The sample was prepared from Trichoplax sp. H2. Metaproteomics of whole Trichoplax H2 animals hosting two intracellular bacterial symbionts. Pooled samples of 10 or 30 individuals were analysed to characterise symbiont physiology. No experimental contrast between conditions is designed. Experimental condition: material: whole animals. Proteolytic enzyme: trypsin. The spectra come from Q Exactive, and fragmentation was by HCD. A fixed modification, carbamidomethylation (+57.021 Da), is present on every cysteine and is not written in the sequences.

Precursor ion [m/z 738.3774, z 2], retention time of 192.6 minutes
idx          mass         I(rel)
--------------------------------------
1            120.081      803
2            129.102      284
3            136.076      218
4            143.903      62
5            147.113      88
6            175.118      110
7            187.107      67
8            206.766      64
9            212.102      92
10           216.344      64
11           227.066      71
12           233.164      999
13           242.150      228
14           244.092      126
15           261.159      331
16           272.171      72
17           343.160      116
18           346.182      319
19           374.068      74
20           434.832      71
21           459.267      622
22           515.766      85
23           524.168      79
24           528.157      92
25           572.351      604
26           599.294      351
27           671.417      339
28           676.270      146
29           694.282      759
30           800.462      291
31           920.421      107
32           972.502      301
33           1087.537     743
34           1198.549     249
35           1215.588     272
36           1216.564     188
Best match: FLQDGDEVIINGR
Assignment confidence: 99%
Also possible: none
Calculated monoisotopic mass: 1474.7416 Da
Mass error: -0.9 ppm
Explained intensity: 70%
Bond coverage: 9 of 12
Protein: Fumarylacetoacetase (TRIADDRAFT_49733, B3RHY9)
Residues: 380-392
Measured neutral mass: 1474.740 Da
Peak labels:
* 120.081 = immonium F
* 175.118 = y1
* 233.164 = a2
* 242.150 = internal-LQ
* 244.092 = internal-QD
* 261.159 = b2
* 346.182 = y3
* 459.267 = y4
* 572.351 = y5
* 599.294 = y11-H2O^2
* 671.417 = y6
* 800.462 = y7
* 972.502 = y9
* 1087.537 = y10
* 1198.549 = y11-NH3
* 1215.588 = y11